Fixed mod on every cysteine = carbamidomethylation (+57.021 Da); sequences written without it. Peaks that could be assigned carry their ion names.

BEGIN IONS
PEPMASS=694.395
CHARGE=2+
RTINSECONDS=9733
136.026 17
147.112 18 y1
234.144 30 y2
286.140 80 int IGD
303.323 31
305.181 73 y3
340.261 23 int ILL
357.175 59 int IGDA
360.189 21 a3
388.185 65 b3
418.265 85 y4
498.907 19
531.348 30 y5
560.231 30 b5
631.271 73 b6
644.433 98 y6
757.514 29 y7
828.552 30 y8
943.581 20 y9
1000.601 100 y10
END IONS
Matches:
1. (pyro)-QYIGDAILLLASK (possible)
2. (pyro)-QYIGDAILILASK (possible)

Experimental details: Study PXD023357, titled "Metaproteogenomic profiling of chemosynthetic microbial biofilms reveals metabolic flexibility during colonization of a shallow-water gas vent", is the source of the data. Sample details: organism: microbial mat metagenome (Epsilon- and Gammaproteobacteria); material: filamentous microbial biofilm; setting: shallow-water marine gas vent, about 3 m depth; extract: total protein, Laemmli buffer and urea, in-gel trypsin digest; method: label-free nanoLC-MS/MS, C18, Q Exactive HF, data-dependent acquisition. Digestion enzyme: trypsin.